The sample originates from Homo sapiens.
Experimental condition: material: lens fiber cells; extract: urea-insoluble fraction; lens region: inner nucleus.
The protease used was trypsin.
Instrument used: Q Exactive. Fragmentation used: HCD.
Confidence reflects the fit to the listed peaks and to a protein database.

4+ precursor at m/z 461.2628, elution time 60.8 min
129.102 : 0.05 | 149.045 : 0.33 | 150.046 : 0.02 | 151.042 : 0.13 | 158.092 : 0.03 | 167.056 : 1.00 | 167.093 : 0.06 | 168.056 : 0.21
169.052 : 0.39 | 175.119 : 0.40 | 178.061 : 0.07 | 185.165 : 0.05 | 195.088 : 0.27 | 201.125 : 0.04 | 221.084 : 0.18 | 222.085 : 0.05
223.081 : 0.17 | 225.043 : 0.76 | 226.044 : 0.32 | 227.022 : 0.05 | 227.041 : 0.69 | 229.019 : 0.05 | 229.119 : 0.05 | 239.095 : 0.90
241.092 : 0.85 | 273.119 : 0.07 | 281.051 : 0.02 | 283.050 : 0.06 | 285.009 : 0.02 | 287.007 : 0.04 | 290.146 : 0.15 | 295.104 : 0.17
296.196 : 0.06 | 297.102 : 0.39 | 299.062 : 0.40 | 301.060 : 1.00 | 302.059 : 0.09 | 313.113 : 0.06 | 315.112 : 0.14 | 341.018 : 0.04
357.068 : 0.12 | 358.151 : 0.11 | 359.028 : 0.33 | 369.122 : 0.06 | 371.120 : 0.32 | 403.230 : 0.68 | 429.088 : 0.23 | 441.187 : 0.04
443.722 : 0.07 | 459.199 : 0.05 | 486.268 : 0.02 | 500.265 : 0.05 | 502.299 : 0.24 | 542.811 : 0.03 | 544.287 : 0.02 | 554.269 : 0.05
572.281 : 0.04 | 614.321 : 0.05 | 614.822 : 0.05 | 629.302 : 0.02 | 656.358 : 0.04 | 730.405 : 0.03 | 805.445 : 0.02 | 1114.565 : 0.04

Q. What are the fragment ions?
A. 158.092 = y1-NH3 | 167.093 = a2 | 175.119 = y1 | 195.088 = b2 | 273.119 = y2-NH3 | 290.146 = y2 | 358.151 = b3 | 403.230 = y3 | 441.187 = b4-H2O | 443.722 = b8(2+) | 459.199 = b4 | 500.265 = b9(2+) | 502.299 = y4 | 544.287 = a5 | 554.269 = b5-H2O | 572.281 = b5 | 614.321 = b11(2+) | 614.822 = b11(2+) M+1 | 629.302 = b6 | 730.405 = y6

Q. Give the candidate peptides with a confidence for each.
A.
- GHYTIGKEIIDLVLDR (confidence 99%)

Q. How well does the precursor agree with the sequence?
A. By calculation the m/z is 461.2585, which means an error of +9.4 ppm.

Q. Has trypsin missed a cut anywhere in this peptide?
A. Uncut after K7; total 1.

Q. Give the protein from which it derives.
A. Tubulin alpha-1A chain (TUBA1A, Q71U36), residues 106 to 121; the same sequence is also encoded elsewhere (other genes: 2).

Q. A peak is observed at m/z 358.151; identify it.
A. m/z 358.151 corresponds to b3, i.e. the first 3 residues (GHY), charge 1+.